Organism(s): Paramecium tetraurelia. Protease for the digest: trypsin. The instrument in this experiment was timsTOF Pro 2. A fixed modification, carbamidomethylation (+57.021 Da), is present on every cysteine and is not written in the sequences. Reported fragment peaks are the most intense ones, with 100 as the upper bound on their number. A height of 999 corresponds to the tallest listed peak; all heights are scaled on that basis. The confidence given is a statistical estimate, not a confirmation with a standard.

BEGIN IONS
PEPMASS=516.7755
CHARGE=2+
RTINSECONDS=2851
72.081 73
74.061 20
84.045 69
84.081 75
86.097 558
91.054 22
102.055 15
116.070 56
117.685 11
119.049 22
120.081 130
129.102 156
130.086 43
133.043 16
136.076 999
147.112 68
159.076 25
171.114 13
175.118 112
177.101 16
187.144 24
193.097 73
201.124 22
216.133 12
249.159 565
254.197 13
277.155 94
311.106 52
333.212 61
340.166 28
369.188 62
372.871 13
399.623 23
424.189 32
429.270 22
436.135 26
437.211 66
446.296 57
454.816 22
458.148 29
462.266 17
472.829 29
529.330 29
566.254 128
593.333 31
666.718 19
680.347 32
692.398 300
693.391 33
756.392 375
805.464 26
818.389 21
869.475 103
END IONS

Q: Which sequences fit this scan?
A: YLYM[Oxidation]LSVK - 99%

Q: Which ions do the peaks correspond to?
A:
  147.112 y1
  333.212 y3
  446.296 y4
  593.333 y5
  756.392 y6
  869.475 y7
  277.155 b2
  129.102 y1-H2O
  130.086 y1-NH3
  429.270 y4-NH3
  529.330 y5-CH4SO
  692.398 y6-CH4SO
  249.159 a2
  201.124 int. LS
  311.106 int. YM[Oxidation]
  424.189 int. LYM[Oxidation]
  72.081 imm(V)
  84.081 imm(K-NH3)
  86.097 imm(L/I)
  136.076 imm(Y)

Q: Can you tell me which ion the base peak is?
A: The peak at m/z 136.076 comes from imm(Y), that is, the immonium ion of tyrosine.

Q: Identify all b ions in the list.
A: b2.